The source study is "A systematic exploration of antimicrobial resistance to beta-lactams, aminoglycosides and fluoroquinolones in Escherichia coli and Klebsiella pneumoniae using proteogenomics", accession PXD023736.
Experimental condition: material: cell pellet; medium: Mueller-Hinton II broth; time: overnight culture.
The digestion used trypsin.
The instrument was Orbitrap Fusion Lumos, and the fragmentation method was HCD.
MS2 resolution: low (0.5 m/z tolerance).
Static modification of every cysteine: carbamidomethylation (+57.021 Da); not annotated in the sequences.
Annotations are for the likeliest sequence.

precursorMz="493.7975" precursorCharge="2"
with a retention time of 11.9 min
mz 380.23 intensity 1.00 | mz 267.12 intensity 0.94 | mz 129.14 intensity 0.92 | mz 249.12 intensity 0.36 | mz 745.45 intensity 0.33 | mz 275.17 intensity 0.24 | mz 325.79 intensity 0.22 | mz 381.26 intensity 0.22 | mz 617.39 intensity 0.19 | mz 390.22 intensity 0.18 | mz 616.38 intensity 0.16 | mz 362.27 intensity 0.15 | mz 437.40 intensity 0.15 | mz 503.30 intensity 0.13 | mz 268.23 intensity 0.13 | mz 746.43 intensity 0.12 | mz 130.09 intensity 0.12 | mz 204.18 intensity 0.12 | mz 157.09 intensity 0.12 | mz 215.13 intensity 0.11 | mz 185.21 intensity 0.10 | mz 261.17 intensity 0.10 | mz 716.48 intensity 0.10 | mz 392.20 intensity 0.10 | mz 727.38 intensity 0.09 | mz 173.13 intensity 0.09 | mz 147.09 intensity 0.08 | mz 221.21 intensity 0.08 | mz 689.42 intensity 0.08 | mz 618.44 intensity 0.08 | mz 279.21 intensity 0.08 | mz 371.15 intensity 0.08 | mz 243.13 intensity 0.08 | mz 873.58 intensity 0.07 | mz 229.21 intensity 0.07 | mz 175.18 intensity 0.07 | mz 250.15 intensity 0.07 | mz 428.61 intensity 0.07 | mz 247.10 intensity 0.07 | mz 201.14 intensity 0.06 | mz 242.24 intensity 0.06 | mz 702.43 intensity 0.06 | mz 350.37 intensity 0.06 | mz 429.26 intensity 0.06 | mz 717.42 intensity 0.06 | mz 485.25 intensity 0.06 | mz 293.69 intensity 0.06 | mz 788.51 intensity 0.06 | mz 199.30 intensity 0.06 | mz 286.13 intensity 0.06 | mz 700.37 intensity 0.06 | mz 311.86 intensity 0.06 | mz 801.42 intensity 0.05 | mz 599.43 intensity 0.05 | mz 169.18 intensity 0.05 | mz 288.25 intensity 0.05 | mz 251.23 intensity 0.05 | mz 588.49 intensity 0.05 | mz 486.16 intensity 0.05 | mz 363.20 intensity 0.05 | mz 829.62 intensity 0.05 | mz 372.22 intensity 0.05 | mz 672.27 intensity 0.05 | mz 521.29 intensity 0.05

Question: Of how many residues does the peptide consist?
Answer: 9 residues in total.

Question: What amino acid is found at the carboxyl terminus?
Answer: Lysine, i.e. K.

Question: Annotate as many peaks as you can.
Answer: 129.14: y1-18; 147.09: y1; 204.18: y2; 242.24: b2; 275.17: y3; 371.15: b3; 390.22: y4; 392.20: b7^2+; 437.40: y8^2+; 503.30: y5; 599.43: y6-17; 616.38: y6; 727.38: y7-18; 745.45: y7; 746.43: y7 isotope; 873.58: y8

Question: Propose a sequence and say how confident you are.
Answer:
1. LKELIDAGK - high

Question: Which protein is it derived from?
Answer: Fumarate hydratase class I, anaerobic (fumB, P14407), residues 400 to 408.

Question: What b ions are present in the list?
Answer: b2, b3 and b7.

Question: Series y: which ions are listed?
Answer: y1, y2, y3, y4, y5, y6, y7 and y8.